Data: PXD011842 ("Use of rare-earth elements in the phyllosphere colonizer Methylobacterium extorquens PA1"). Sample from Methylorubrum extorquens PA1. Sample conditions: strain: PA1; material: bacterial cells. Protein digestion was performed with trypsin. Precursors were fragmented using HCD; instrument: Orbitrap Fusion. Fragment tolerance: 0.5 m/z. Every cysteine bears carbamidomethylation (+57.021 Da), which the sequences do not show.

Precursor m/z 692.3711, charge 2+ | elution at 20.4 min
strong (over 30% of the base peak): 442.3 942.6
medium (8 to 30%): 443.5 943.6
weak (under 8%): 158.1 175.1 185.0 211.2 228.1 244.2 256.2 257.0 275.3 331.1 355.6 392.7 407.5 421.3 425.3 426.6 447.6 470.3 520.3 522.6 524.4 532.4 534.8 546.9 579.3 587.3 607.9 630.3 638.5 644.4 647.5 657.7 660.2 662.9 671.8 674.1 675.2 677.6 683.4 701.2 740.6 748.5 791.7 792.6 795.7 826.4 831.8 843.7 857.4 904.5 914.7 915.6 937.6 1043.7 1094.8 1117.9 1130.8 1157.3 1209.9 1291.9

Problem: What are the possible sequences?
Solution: ARIEAAQSDPAVR (99%)

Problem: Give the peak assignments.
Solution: 442.3 y4, 942.6 b9, 943.6 b9 isotope, 443.5 y4 isotope, 175.1 y1, 683.4 precursor-H2O++, 470.3 b4, 211.2 b2-NH3, 644.4 y6, 1043.7 y10, 158.1 y1-NH3

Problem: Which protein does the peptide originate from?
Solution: Carbamoyl phosphate synthase large chain (carB, A0AAX3WIG1), residues 167 to 179.